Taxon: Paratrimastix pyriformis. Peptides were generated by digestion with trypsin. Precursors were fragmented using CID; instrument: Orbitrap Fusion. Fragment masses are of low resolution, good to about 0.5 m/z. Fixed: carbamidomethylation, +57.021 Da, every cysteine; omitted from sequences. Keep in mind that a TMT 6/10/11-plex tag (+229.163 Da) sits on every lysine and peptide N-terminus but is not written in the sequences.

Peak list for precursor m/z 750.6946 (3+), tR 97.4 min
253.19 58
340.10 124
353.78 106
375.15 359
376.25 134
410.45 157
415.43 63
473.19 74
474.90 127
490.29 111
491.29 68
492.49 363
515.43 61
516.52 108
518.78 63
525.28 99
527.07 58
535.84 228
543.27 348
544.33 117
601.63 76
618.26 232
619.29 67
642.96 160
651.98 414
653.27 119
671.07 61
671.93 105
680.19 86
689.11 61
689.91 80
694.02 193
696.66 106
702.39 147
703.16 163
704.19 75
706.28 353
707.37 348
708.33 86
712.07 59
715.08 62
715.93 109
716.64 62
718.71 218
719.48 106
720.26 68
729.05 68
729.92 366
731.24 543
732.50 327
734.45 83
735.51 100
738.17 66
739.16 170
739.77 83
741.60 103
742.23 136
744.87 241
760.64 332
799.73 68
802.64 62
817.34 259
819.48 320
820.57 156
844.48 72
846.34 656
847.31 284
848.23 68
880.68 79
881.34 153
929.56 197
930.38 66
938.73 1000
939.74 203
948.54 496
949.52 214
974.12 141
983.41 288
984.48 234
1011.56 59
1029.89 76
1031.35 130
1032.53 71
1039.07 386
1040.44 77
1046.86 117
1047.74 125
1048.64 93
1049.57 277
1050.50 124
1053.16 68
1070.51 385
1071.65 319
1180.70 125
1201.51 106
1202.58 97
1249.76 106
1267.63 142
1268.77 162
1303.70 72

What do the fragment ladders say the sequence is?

The precursor appears at m/z 750.6946 with charge 3+; its neutral mass is 2249.062 Da.

The y series is read from the C-terminus and starts from water plus a proton (19.018):
y? 375.15: +356.13 = a gap, left open
y? 490.29: +115.14 = D
y? 618.26: +127.97 = Q
y? 731.24: +112.98 = L/I
y? 846.34: +115.10 = D
y? 983.41: +137.07 = H
y? 1070.51: +87.10 = S
y? 1201.51: +131.00 = M
Step from the last y ion to MH+: 1048.56 = a gap, left open

The b-ion series, read from the N-terminus, with a start of 1.007 (one proton):
b? 543.27: +542.26 = a gap, left open
b? 706.28: +163.01 = Y
b? 819.48: +113.20 = L/I
b? 948.54: +129.06 = E
b? 1049.57: +101.03 = T
b? 1180.70: +131.13 = M
b? 1267.63: +86.93 = S

Combined: [542.26 Da]YLETMSHDLQD[356.13 Da]. These steps give only the mass of each gap. Any L could be I.

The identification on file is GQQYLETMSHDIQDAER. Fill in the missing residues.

542.26 = (tmt)-GQQ (calculated 542.302)
356.13 = AER (calculated 356.181)
Peptide mass: 2249.059 Da (calculated).

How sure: confident, 99%
Fragment ions: 375.15 (y_3) | 490.29 (y_4) | 618.26 (y_5) | 731.24 (y_6) | 846.34 (y_7) | 983.41 (y_8) | 492.49 (y_8^2+) | 1070.51 (y_9) | 535.84 (y_9^2+) | 1201.51 (y_10) | 651.98 (y_11^2+) | 543.27 (b_3) | 706.28 (b_4) | 819.48 (b_5) | 948.54 (b_6) | 1049.57 (b_7) | 1180.70 (b_8) | 1267.63 (b_9) | 703.16 (b_10^2+) | 760.64 (b_11^2+) | 817.34 (b_12^2+) | 881.34 (b_13^2+) | 938.73 (b_14^2+) | 974.12 (b_15^2+) | 473.19 (y_4-17) | 694.02 (b_10-18^2+) | 929.56 (b_14-18^2+) | 525.28 (b_3-18 or b_7^2+) | 744.87 (p-18^3+) | 544.33 (b_3 13C) | 619.29 (y_5 13C) | 820.57 (b_5 13C) | 847.31 (y_7 13C) | 949.52 (b_6 13C) | 1050.50 (b_7 13C) | 1071.65 (y_9 13C) | 1202.58 (y_10 13C)